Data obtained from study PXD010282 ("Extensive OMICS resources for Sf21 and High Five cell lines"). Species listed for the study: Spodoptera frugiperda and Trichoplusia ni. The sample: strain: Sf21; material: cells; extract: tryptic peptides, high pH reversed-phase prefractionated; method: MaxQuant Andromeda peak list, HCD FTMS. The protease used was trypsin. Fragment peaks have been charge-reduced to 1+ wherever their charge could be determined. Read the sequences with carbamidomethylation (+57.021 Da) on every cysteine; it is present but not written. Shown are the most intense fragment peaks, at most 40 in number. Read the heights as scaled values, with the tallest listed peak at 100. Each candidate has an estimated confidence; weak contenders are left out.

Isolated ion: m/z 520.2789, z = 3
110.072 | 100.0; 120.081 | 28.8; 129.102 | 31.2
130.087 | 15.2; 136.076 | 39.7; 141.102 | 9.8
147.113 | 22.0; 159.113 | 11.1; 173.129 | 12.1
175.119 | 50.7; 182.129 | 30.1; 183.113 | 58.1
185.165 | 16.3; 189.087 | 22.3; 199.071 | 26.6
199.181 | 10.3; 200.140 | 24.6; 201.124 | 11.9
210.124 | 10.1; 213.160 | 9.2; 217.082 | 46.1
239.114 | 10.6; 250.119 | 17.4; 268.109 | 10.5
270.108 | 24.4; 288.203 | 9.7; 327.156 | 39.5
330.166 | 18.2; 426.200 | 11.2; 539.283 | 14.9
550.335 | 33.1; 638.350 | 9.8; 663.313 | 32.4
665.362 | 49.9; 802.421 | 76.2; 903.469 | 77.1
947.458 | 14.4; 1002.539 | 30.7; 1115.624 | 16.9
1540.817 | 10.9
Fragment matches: 175.119 [y1+ +R] | 288.203 [y2+ +I] | 550.335 [y4+ +YV] | 665.362 [y5+ +D] | 802.421 [y6+ +H] | 903.469 [y7+ +T] | 1002.539 [y8+ +V] | 1115.624 [y9+ +L] | 210.124 [b2-H2O+] | 426.200 [b4-H2O+] | 539.283 [b5-H2O+] | 638.350 [b6-H2O+] | 200.140 [a2+] | 173.129 [VT-CO internal] | 183.113 [VT-H2O internal] | 185.165 [LV-CO internal] | 189.087 [SE-CO internal] | 199.071 [SE-H2O internal] | 201.124 [VT internal] | 213.160 [LV internal] | 217.082 [SE internal] | 239.114 [TH internal] | 330.166 [SEL internal] | 110.072 [imm(H)] | 136.076 [imm(Y)]
Candidate peptides:
- QVSELVTHDYVIR	very high, 99%
Modified residues: none | Matched intensity: 72% | Neutral mass: 1557.815 Da | Stretches of unproven order: Q1-E4, Y10-V11